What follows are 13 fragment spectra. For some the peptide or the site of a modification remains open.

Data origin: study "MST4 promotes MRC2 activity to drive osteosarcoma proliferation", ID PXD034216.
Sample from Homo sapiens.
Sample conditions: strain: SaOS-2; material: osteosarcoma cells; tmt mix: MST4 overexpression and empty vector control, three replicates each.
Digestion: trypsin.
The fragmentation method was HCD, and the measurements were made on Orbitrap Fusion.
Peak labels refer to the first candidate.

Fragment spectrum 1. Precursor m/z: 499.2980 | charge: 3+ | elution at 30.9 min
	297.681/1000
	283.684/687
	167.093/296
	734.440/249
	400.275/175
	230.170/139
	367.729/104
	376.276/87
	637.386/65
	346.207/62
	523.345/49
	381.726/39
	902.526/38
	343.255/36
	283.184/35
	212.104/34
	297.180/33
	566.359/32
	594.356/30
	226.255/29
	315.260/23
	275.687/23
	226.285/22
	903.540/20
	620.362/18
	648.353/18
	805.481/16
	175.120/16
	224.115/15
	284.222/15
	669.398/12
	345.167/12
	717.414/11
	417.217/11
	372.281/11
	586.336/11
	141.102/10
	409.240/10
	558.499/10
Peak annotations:
212.10	PN internal
230.17	whole tag
297.68	b3++
315.26	a1
343.26	b1
346.21	b4++
372.28	a2
376.28	y1
381.73	b5++
400.28	b2
523.35	y2
566.36	a3
594.36	b3
620.36	y3-NH3
637.39	y3
717.41	y4-NH3
734.44	y4
805.48	y5
902.53	y6
Best candidate: [TMT6plex]-IGH[Carbamidomethyl]PAPNFK[TMT6plex]
Confidence in the match: fairly high, 90%
Molecular formula: C64[13C]8H112N16[15N]2O16

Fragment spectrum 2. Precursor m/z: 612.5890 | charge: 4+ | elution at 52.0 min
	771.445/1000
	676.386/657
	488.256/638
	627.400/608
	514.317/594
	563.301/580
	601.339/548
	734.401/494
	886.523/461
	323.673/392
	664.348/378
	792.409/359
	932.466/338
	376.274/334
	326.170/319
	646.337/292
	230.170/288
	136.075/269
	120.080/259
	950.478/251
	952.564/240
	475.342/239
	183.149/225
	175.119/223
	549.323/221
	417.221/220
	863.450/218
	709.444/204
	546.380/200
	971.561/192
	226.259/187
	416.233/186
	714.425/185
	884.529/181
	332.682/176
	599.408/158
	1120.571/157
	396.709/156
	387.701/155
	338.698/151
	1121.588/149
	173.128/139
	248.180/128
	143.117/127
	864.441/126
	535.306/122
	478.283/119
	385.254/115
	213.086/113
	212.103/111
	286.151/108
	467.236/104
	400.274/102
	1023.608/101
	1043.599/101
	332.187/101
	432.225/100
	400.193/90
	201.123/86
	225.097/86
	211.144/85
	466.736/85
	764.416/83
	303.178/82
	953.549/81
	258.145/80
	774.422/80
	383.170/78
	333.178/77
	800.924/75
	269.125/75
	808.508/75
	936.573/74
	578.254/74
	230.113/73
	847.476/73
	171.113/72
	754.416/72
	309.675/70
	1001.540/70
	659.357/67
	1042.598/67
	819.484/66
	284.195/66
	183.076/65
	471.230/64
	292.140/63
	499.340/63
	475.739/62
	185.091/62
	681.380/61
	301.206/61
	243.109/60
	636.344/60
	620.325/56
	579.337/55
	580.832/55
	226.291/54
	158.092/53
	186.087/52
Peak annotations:
120.08	immonium F
136.08	immonium Y
230.17	whole tag
376.27	y1
475.34	y2
478.28	b2
546.38	y3
549.32	b3
580.83	y8++
709.44	y4
734.40	b5
792.41	y12-NH3++
800.92	y12++
808.51	y5
819.48	a6
847.48	b6
936.57	y6
1023.61	y7
Best candidate: [TMT6plex]-FTAQGLPDLN[Deamidated]HSQVYAVK[TMT6plex]
Confidence in the match: fairly high, 90%
Molecular formula: C106[13C]8H177N25[15N]2O32

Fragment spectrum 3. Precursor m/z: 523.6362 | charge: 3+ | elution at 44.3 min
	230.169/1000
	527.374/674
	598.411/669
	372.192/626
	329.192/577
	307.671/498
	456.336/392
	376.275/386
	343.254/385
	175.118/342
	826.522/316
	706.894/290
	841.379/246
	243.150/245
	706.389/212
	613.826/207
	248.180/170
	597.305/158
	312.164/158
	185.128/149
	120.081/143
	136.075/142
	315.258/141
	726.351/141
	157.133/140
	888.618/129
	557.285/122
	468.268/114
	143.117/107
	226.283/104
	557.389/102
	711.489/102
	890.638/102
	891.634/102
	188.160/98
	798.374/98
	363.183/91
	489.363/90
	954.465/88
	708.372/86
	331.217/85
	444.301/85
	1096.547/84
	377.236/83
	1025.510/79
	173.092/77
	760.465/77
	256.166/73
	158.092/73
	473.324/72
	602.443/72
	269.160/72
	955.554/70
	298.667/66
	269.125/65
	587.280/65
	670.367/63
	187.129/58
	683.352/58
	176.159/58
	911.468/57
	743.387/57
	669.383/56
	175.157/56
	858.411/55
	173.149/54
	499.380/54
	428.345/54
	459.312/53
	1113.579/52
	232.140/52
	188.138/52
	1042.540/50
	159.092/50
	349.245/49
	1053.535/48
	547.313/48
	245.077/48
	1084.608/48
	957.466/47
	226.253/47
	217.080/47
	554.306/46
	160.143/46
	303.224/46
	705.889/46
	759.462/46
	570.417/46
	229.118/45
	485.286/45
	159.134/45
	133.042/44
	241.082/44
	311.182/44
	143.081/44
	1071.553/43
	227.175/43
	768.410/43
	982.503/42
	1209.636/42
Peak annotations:
143.08	AA internal
157.13	LA-CO internal
158.09	y1-NH3
175.12	y1
185.13	LA internal
217.08	DE-CO internal
229.12	LD internal
230.17	whole tag
232.14	y2
243.15	y4++
245.08	DE internal
256.17	LAA internal
298.67	y5-H2O++
307.67	y5++
311.18	y3-H2O
312.16	y3-NH3
315.26	a1
329.19	y3
343.25	b1
363.18	y6-H2O++
372.19	y6++
428.35	a2
456.34	b2
468.27	y4-NH3
485.29	y4
499.38	a3
527.37	b3
557.29	y10++
570.42	a4
597.31	y5-NH3
598.41	b4
613.83	y11++
669.38	b10++
711.49	b5
726.35	y6-NH3
743.39	y6
826.52	b6
841.38	y7-NH3
858.41	y7
954.47	y8-NH3
955.55	b7
1025.51	y9-NH3
1084.61	b8
1096.55	y10-NH3
Best candidate: [TMT6plex]-LLAALDEERPGR
Confidence in the match: high, 99%
Molecular formula: C65[13C]4H118N19[15N]O21

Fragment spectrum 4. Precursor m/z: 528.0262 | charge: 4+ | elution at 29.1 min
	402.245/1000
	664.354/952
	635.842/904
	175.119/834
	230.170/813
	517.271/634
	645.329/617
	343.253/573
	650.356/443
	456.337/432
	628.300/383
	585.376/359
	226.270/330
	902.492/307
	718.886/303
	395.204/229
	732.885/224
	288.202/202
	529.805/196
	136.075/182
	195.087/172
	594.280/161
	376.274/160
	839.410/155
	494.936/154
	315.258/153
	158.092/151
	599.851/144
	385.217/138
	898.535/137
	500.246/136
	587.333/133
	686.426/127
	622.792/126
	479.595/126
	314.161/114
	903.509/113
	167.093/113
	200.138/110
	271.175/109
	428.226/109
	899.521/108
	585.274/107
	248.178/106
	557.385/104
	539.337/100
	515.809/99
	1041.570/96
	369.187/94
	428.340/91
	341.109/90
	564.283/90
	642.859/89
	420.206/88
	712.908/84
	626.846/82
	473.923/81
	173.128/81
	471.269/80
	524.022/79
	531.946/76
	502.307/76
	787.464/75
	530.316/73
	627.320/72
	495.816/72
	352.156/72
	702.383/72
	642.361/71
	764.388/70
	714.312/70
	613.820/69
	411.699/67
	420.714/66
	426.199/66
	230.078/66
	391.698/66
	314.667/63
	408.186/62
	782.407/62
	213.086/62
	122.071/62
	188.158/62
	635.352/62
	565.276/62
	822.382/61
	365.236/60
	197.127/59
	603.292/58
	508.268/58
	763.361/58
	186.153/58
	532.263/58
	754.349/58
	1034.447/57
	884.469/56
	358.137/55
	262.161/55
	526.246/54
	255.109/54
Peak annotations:
158.09	y1-NH3
167.09	GH-CO internal
175.12	y1
195.09	GH internal
213.09	PD internal
230.08	N[Deamidated]N internal
230.17	whole tag
271.18	y2-NH3
288.20	y2
315.26	a1
343.25	b1
358.14	QN[Deamidated]N internal
369.19	DRP internal
385.22	y3-NH3
391.70	y6++
402.25	y3
411.70	y7-NH3++
420.21	y7++
428.34	a2
456.34	b2
500.25	y4-NH3
517.27	y4
526.25	y9++
529.81	b7++
557.39	a3
585.38	b3
628.30	y5-NH3
635.84	b9++
645.33	y5
664.35	b10++
686.43	b4
732.89	b11++
754.35	y13-NH3++
822.38	y7-NH3
839.41	y7
902.49	b6
1041.57	b7-NH3
Best candidate: [TMT6plex]-LLETTDRPDGHQN[Deamidated]NLR
Confidence in the match: high, 98%
Molecular formula: C85[13C]4H146N27[15N]O31

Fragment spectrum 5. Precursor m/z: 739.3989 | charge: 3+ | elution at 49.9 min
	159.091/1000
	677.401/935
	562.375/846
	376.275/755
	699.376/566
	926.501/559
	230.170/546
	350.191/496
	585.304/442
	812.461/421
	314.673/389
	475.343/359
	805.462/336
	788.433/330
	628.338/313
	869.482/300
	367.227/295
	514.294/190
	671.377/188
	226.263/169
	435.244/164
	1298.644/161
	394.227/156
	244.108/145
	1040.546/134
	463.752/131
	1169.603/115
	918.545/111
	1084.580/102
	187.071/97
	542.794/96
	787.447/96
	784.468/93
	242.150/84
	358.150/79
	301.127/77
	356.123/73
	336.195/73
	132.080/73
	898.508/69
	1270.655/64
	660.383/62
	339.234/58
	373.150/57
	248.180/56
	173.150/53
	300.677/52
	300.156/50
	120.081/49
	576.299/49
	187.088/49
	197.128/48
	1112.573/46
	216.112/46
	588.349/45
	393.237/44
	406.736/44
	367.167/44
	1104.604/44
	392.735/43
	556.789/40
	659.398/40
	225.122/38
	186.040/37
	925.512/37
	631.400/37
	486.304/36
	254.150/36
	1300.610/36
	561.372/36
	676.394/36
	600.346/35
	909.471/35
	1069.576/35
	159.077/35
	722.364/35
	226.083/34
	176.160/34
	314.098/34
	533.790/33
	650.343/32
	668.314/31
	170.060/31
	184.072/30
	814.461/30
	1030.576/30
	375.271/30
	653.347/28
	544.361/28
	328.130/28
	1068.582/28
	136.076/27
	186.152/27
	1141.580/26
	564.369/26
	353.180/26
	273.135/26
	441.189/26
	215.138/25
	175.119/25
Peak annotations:
120.08	immonium F
159.08	GE-CO internal
159.09	immonium W
187.07	GE internal
216.11	GW-CO internal
230.17	whole tag
242.15	LQ internal
244.11	GW internal
300.16	GEL internal
301.13	GGW internal
314.67	b3++
339.23	a1
350.19	b4++
358.15	GGWG internal
367.23	b1
373.15	WGE internal
376.28	y1
394.23	y5-H2O++
406.74	b5++
435.24	b6++
463.75	b7++
475.34	y2
486.30	a2
514.29	b2
544.36	y3-H2O
556.79	b8++
562.38	y3
576.30	b9-H2O++
585.30	b9++
600.35	a3
628.34	b3
671.38	a4
677.40	y4
699.38	b4
784.47	a5
787.45	y5-H2O
788.43	y5-NH3
805.46	y5
812.46	b5
869.48	b6
898.51	a7
909.47	b7-NH3
918.55	y6
926.50	b7
1084.58	a8
1104.60	y8
1112.57	b8
1169.60	b9
1270.66	a10
1298.64	b10
Best candidate: [TMT6plex]-HFNALGGWGELQN[Deamidated]SVK[TMT6plex]
Confidence in the match: high, 99%
Molecular formula: C95[13C]8H156N24[15N]2O28

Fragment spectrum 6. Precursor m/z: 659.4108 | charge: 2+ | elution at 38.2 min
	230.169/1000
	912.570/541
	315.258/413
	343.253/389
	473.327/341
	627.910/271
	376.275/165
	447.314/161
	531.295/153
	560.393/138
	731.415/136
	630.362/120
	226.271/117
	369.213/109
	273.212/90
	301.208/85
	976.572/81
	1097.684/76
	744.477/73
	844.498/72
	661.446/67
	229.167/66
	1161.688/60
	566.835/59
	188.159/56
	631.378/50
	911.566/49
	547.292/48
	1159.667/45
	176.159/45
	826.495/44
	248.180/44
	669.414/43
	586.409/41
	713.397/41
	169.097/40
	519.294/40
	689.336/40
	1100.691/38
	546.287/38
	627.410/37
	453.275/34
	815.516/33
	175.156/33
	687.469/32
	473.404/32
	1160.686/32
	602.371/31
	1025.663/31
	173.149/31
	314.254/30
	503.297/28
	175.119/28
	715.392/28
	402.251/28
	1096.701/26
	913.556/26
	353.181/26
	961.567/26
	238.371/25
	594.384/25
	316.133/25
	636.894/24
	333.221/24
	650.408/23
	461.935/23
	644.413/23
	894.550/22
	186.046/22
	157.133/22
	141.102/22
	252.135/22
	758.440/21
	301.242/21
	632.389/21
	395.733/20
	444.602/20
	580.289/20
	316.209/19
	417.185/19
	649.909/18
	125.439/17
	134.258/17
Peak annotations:
230.17	whole tag
273.21	a1
301.21	b1
376.28	y1
402.25	b2
473.33	y2
503.30	a3
531.30	b3
586.41	y3
602.37	a4
630.36	b4
649.91	prec-H2O++
650.41	prec-NH3++
687.47	y4
713.40	b5-H2O
731.42	b5
826.50	b6-H2O
844.50	b6
Best candidate: [TMT6plex]-ATEVTLPK[TMT6plex] at M+1
Confidence in the match: high, 99%
Molecular formula: C54[13C]8H107N11[15N]2O17

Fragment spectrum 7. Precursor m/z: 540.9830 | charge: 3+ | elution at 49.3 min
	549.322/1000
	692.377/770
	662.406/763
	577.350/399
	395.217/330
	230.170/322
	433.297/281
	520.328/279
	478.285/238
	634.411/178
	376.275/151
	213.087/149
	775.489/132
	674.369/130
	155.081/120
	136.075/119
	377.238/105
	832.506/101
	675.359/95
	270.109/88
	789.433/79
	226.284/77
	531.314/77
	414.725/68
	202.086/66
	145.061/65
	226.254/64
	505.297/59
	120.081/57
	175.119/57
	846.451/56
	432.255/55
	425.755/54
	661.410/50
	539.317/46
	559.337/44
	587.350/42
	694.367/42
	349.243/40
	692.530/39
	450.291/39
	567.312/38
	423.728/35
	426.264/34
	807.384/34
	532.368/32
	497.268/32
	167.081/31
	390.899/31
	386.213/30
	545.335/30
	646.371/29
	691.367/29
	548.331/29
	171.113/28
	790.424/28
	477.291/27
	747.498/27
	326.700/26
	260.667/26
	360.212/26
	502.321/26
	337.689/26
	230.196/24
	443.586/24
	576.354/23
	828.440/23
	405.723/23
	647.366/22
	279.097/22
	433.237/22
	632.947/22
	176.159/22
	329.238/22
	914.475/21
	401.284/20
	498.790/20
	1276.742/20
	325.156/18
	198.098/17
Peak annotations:
120.08	immonium F
145.06	GS internal
155.08	GP internal
171.11	IG internal
213.09	PN[Deamidated] internal
230.17	whole tag
260.67	y3++
270.11	GPN[Deamidated] internal
337.69	y5-H2O++
349.24	a1
376.28	y1
377.24	b1
386.21	y6-H2O++
395.22	y6++
414.73	y7-H2O++
423.73	y7++
433.30	y2
450.29	a2
478.29	b2
502.32	y3-H2O
520.33	y3
531.31	b3-H2O
549.32	b3
559.34	y4-H2O
577.35	y4
634.41	a4
662.41	b4
674.37	y5-H2O
692.38	y5
747.50	a5
775.49	b5
789.43	y6
828.44	y7-H2O
832.51	b6
846.45	y7
Best candidate: [TMT6plex]-FTAIIGPN[Deamidated]GSGK[TMT6plex]
Confidence in the match: high, 99%
Molecular formula: C68[13C]8H123N15[15N]2O21

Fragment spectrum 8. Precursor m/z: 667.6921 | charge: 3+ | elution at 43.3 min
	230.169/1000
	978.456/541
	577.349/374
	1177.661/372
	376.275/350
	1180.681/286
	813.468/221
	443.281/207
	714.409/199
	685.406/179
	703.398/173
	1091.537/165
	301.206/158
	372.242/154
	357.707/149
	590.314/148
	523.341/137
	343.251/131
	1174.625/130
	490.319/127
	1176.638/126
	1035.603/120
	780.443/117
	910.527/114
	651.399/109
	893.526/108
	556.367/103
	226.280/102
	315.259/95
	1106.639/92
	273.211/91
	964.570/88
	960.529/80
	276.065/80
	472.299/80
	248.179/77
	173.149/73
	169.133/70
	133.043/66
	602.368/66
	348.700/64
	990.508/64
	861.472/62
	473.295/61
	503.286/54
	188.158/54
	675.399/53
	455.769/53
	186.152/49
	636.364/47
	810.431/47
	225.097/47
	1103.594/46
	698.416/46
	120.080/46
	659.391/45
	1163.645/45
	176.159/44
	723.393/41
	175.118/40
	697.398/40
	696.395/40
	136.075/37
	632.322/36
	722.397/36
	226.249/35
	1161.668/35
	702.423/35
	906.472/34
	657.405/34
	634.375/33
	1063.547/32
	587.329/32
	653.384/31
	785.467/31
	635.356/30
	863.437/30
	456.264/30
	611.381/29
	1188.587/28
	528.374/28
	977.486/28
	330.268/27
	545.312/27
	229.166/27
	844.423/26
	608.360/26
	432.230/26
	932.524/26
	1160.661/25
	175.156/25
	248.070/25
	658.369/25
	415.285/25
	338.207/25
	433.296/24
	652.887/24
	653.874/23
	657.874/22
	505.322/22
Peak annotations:
133.04	immonium C(cam)
230.17	whole tag
315.26	a1
343.25	b1
348.70	y4-H2O++
357.71	y4++
376.28	y1
455.77	y6++
473.30	y2-NH3
490.32	y2
503.29	b2
577.35	y3
590.31	b3
675.40	a4
696.40	y4-H2O
703.40	b4
714.41	y4
813.47	y5
863.44	b5
910.53	y6
978.46	b6
1063.55	a7
1091.54	b7
1188.59	b8
Best candidate: [TMT6plex]-LC[Carbamidomethyl]SIC[Carbamidomethyl]DLPVHSNK[TMT6plex]
Confidence in the match: high, 99%
Molecular formula: C80[13C]8H147N21[15N]2O25S2

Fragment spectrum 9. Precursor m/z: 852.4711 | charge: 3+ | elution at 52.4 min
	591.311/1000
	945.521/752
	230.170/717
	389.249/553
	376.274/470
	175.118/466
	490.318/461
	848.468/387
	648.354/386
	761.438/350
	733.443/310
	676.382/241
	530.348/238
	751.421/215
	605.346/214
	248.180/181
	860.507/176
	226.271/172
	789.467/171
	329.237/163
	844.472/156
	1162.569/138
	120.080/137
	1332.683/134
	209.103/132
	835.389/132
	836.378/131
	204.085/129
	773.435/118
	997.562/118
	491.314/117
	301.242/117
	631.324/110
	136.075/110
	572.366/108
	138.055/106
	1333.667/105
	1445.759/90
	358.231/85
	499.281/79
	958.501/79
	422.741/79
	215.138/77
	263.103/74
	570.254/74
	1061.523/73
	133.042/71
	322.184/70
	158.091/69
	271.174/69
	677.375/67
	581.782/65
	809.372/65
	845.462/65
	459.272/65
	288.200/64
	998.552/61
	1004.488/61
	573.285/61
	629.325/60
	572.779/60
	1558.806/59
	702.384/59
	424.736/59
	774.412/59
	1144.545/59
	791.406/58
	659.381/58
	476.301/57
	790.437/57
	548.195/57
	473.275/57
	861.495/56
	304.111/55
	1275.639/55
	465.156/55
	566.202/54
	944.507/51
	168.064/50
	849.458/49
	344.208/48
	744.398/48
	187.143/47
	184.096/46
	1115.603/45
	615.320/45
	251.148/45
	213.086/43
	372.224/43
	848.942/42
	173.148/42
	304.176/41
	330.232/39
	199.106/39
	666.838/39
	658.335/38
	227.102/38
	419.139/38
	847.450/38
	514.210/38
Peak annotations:
133.04	immonium C(cam)
230.17	whole tag
322.18	IHA internal
330.23	a1
358.23	b1
376.27	y1
459.27	b2
490.32	y2
499.28	y7++
572.37	b3
605.35	y3
659.38	b4
676.38	y4
773.44	b5
789.47	y5
844.47	b6
848.47	b14++
860.51	y6
997.56	y7
1004.49	b7
1061.52	b8
1144.55	b9-H2O
1162.57	b9
1275.64	b10
1332.68	b11
1445.76	b12
Best candidate: [TMT6plex]-QTISNAC[Carbamidomethyl]GTIGLIHAIAN[Deamidated]NK[TMT6plex]
Confidence in the match: high, 99%
Molecular formula: C104[13C]8H189N29[15N]2O34S

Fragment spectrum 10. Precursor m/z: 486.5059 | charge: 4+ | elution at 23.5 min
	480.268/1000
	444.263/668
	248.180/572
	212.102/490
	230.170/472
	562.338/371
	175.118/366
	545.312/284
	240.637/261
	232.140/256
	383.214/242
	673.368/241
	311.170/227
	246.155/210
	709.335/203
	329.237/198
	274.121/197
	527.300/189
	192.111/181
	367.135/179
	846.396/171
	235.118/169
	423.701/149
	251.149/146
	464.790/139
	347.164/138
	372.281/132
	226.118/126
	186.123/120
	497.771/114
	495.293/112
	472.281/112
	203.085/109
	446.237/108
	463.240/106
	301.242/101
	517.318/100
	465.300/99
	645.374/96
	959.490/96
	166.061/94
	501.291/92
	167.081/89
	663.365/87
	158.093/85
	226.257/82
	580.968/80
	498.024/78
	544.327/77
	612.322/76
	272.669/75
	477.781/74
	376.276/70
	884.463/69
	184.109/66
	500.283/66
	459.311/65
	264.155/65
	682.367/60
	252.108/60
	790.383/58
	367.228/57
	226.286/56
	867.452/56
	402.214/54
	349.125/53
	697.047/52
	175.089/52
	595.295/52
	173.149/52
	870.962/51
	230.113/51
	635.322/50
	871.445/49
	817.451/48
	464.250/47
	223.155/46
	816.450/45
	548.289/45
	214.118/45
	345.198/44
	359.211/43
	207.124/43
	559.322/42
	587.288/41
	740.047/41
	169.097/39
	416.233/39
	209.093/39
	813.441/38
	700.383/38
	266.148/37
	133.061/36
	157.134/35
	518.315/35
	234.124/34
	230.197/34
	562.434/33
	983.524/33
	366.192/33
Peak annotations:
158.09	y1-NH3
175.12	y1
184.11	PN-CO internal
186.12	NV-CO internal
192.11	y3++
207.12	PH-CO internal
212.10	PN internal
214.12	NV internal
223.16	LH-CO internal
226.12	QP internal
230.11	TQ internal
230.17	whole tag
235.12	PH internal
240.64	y4++
246.16	y2
251.15	LH internal
252.11	HN internal
301.24	a1
311.17	PNV internal
329.24	b1
366.19	y3-NH3
367.14	HND internal
383.21	y3
423.70	y7++
444.26	b2
463.24	y4-NH3
480.27	y4
517.32	a3
527.30	b3-H2O
545.31	b3
595.30	y5
635.32	y11++
645.37	a4
673.37	b4
709.34	y6
846.40	y7
884.46	b6
959.49	y8
983.52	b7
Best candidate: [TMT6plex]-VDTQPNVLHNDPHAR at M+1
Confidence in the match: high, 98%
Molecular formula: C80[13C]4H133N26[15N]O26

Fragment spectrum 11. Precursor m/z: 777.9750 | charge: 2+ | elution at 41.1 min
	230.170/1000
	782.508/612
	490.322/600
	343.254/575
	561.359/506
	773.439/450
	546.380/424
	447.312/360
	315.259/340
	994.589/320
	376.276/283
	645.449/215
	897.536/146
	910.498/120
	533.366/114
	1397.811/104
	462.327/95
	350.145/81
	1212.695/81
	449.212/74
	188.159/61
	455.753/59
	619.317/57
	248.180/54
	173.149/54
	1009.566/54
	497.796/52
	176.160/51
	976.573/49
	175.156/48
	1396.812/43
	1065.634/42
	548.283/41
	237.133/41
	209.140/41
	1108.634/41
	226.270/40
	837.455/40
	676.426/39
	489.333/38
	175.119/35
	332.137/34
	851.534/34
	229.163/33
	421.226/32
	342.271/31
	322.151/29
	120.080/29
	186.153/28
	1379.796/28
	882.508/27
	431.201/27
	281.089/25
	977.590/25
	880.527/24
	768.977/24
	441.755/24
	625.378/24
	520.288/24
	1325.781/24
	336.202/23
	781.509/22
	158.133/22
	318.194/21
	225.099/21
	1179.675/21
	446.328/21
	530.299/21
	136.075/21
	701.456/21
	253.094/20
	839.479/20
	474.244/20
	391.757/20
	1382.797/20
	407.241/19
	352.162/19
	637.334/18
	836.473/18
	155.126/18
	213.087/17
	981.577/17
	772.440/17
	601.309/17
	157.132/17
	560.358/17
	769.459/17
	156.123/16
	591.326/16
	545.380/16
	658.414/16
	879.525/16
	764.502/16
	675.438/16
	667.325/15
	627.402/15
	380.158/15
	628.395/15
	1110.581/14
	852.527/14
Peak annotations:
120.08	immonium F
209.14	HV-CO internal
213.09	PN[Deamidated] internal
225.10	N[Deamidated]H-CO internal
230.17	whole tag
237.13	HV internal
253.09	N[Deamidated]H internal
315.26	a1
336.20	HVV internal
343.25	b1
350.15	PN[Deamidated]H internal
352.16	N[Deamidated]HV internal
376.28	y1
391.76	y5++
407.24	HVVA internal
447.31	y2
449.21	PN[Deamidated]HV internal
455.75	b6++
462.33	a2
490.32	b2
497.80	y7++
533.37	a3
546.38	y3
548.28	PN[Deamidated]HVV internal
561.36	b3
619.32	PN[Deamidated]HVVA internal
645.45	y4
658.41	b4
769.46	prec-NH3++
773.44	b5
782.51	y5
882.51	a6
897.54	y6
910.50	b6
981.58	a7
994.59	y7
1009.57	b7
1065.63	y8
1108.63	b8
1179.68	b9
1212.70	y9
Best candidate: [TMT6plex]-IFAPN[Deamidated]HVVAK[TMT6plex]
Confidence in the match: high, 99%
Molecular formula: C68[13C]8H121N15[15N]2O17

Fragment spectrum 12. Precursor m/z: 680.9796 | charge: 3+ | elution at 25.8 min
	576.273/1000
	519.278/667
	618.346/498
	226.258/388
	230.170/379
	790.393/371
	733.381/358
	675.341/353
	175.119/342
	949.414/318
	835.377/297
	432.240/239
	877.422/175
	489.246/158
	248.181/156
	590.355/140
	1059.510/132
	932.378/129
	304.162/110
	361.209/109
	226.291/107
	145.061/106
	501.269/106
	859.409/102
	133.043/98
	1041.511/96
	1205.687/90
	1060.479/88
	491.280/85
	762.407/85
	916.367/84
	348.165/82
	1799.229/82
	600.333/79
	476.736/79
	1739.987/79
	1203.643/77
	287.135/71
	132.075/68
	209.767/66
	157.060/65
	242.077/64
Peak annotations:
133.04	immonium C(cam)
145.06	GS internal
175.12	y1
230.17	whole tag
287.14	y2-NH3
304.16	y2
361.21	b1
432.24	b2
489.25	y4
491.28	a3
501.27	b3-H2O
519.28	b3
576.27	y5
590.36	a4
600.33	b4-H2O
618.35	b4
675.34	y6
733.38	b5
790.39	b6
835.38	y7
859.41	b7-H2O
877.42	b7
932.38	y8-NH3
949.41	y8
Best candidate: [TMT6plex]-MASVN[Deamidated]GSSQNC[Carbamidomethyl]VSGQER
Confidence in the match: high, 99%
Molecular formula: C76[13C]4H134N25[15N]O32S2

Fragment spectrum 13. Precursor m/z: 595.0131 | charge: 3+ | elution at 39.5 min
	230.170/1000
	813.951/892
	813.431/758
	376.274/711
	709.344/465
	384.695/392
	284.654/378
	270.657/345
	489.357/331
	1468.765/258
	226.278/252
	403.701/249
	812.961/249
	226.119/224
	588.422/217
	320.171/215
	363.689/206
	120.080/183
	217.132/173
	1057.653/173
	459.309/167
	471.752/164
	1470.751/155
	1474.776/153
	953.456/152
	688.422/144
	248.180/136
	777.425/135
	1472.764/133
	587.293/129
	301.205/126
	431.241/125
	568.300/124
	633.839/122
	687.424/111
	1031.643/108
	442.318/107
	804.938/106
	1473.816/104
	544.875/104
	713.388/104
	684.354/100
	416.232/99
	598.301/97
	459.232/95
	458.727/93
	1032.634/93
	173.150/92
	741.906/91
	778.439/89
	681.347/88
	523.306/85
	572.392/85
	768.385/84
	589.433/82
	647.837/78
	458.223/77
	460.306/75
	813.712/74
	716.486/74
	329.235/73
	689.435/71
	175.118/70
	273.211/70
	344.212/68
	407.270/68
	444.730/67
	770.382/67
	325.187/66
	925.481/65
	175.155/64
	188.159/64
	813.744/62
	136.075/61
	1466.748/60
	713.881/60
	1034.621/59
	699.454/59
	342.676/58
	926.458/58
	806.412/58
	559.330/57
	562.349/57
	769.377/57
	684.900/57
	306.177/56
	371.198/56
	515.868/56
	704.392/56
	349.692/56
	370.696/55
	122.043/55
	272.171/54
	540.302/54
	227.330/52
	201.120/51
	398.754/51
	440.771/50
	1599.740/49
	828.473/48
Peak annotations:
120.08	immonium F
230.17	whole tag
273.21	a1
301.21	b1
325.19	PQV internal
363.69	b5++
376.27	y1
398.75	y5-NH3++
403.70	b6-NH3++
407.27	y5++
416.23	b2
489.36	y2
588.42	y3
598.30	b9++
647.84	b10++
699.45	y4-NH3
709.34	b5-NH3
716.49	y4
741.91	y11++
953.46	b7-NH3
1057.65	y7
Best candidate: [TMT6plex]-ADD[Dehydrated]GRPFPQVIK[TMT6plex]
Confidence in the match: medium, 80%